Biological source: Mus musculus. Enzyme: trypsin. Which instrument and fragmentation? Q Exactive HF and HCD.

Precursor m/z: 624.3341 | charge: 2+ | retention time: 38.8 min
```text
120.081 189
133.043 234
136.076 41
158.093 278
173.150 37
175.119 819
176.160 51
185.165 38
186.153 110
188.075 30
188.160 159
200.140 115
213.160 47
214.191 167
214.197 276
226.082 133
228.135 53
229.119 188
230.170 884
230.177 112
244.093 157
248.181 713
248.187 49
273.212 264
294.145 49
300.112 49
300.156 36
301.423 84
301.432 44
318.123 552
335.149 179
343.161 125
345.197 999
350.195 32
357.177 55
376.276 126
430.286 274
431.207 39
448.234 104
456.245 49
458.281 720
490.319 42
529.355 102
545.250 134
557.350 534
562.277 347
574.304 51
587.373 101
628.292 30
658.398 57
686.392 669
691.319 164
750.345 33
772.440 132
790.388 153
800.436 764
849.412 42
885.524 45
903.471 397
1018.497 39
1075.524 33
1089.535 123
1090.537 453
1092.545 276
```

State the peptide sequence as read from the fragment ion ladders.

The 2+ precursor at m/z 624.3341 corresponds to a neutral mass of 1246.654 Da.

Series: y; read from: C-terminus; start: water plus a proton (19.018):
y1 175.119: +156.101 = R
y2 335.149: +160.030 = C(+57.02)
y3 448.234: +113.085 = L/I
y4 562.277: +114.043 = N
y5 691.319: +129.042 = E
y6 790.388: +99.069 = V
y7 903.471: +113.083 = L/I
From the last y ion to the whole peptide (MH+): 344.19 = D with the terminal +229.16

b series, read from the N-terminus, starting from a proton (1.007):
b1 345.197: +344.190 = D with the terminal +229.16
b2 458.281: +113.084 = L/I
b3 557.350: +99.069 = V
b4 686.392: +129.042 = E
b5 800.436: +114.044 = N
Spacing between the final b ion and MH+ minus water: 429.21 = residues not identified by this step

Spectrum assigned to (+229.16)-DIVENIC(+57.02)R (calc. 1246.654 Da). Telling L from I takes more than these masses.

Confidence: 0.99
Labelled peaks: 133.04: Imm-C(cam), 158.09: y1-NH3, 175.12: y1, 185.17: int. IV-CO, 200.14: int. NI-CO, 213.16: int. IV, 226.08: int. EN-H2O, 228.14: int. NI, 229.12: int. VE, 230.17: cleaved tag, 244.09: int. EN, 318.12: y2-NH3, 335.15: y2, 343.16: int. VEN, 345.20: b1, 357.18: int. ENI, 430.29: a2, 431.21: y3-NH3, 448.23: y3, 456.25: int. IVEN, 458.28: b2, 529.36: a3, 545.25: y4-NH3, 557.35: b3, 562.28: y4, 658.40: a4, 686.39: b4, 691.32: y5, 772.44: a5, 790.39: y6, 800.44: b5, 903.47: y7